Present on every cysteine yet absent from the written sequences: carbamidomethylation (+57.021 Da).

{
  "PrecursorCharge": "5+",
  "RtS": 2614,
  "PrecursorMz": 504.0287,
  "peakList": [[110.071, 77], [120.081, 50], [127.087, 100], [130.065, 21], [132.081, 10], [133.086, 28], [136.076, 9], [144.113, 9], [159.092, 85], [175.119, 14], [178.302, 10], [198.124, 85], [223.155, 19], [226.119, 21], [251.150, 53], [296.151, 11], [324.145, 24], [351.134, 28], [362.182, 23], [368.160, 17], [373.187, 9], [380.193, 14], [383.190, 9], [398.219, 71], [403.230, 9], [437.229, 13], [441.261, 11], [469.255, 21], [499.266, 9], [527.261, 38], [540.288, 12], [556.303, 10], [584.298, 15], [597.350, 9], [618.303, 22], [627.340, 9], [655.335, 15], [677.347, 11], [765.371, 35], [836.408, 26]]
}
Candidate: HLEFPFWWDDAHEDHHIER, 60% or other, 40%
Neutral mass: 2515.107 Da
Identified fragments: imm. H = 110.071 | imm. F = 120.081 | imm. W = 159.092 | y1 = 175.119 | a2 = 223.155 | b2 = 251.150 | b3-H2O = 362.182 | b3 = 380.193 | a4 = 499.266 | b4 = 527.261

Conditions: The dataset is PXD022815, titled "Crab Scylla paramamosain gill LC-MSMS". The origin of the sample is Scylla paramamosain. Digestion enzyme: trypsin. Acquisition details: instrument Orbitrap Fusion Lumos, fragmentation HCD.